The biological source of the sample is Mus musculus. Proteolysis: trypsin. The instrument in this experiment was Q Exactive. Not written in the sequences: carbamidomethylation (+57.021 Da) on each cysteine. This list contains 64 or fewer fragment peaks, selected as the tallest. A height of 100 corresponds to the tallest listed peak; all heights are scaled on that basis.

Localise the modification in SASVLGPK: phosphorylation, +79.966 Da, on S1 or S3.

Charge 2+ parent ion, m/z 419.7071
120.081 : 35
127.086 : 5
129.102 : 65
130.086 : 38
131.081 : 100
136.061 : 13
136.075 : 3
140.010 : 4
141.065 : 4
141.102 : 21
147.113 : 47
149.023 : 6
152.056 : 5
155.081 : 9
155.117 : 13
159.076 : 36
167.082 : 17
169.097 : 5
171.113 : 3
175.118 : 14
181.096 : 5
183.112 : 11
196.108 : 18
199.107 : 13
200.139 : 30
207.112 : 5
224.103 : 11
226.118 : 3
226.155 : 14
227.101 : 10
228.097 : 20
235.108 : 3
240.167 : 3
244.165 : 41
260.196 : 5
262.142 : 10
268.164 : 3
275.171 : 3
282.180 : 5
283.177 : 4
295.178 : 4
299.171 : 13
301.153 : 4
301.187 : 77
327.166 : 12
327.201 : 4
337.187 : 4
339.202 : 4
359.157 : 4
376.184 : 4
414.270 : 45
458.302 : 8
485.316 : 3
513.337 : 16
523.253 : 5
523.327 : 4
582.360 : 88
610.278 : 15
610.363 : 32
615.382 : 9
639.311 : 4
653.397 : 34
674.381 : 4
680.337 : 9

Answer: S3 (SAS[+79.9663]VLGPK). b2 at 159.076 and y6 at 680.337 will fit S3 but will not fit S1.

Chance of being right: 0.99
Annotation: 127.086 (internal GP-CO), 129.102 (y1-H2O), 130.086 (y1-NH3), 131.081 (a2), 141.065 (b2-H2O), 147.113 (y1), 155.081 (internal GP), 159.076 (b2), 171.113 (internal LG), 226.155 (y2-H2O), 228.097 (b3-H3PO4), 244.165 (y2), 268.164 (internal LGP), 283.177 (y3-H2O), 301.187 (y3), 327.166 (b4-H3PO4), 327.201 (y7-H3PO4++), 414.270 (y4), 513.337 (y5), 582.360 (y6-H3PO4), 653.397 (y7-H3PO4), 680.337 (y6)